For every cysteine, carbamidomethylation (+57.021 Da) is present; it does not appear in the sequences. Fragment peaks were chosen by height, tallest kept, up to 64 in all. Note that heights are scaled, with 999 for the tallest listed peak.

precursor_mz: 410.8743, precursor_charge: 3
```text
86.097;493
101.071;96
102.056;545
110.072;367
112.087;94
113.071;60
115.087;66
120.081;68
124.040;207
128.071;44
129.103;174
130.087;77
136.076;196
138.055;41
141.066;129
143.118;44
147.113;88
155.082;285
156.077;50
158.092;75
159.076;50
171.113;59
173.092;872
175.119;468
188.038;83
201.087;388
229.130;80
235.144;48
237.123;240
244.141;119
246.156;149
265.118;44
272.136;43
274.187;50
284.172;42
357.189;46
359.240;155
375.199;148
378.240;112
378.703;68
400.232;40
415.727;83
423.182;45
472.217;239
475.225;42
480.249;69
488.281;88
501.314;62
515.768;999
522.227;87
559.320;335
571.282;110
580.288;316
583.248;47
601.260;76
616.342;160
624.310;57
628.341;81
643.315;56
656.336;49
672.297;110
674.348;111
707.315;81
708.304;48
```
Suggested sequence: AEAERDAEIAR
Match confidence: firm, 99%
Lower-ranked matches: none
PTMs: none
Molecular formula: C49H83N17O20
Precursor mass error: +0.8 ppm
Share of listed intensity explained: 61%
Bond coverage: 10 of 10
Protein match: Protein QmcA (MXAN_3984, Q1D5A9)
Residues: 226-236
Observed mass: 1229.601 Da
Order not shown by the fragments: none
Peak identities: 515.768 = y9(2+), 173.092 = a2, 102.056 = Imm-E, 86.097 = Imm-L/I, 175.119 = y1, 201.087 = b2, 559.320 = y5, 580.288 = y10(2+), 472.217 = internal AERD, 359.240 = y3, 246.156 = y2, 244.141 = internal RD-CO, 674.348 = y6, 571.282 = y10-H2O(2+), 672.297 = b6, 112.087 = Imm-R-NH3, 488.281 = y4, 415.727 = y7(2+), 229.130 = y2-NH3, 158.092 = y1-NH3, 480.249 = y8(2+), 656.336 = y6-H2O, 357.189 = internal AER, 272.136 = internal RD

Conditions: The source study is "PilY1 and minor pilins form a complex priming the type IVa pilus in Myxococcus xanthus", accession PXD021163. The biological source of the sample is Myxococcus xanthus DK 1622. The sample: strain: DK1622 derivative. Digestion enzyme: trypsin. Instrument used: Q Exactive.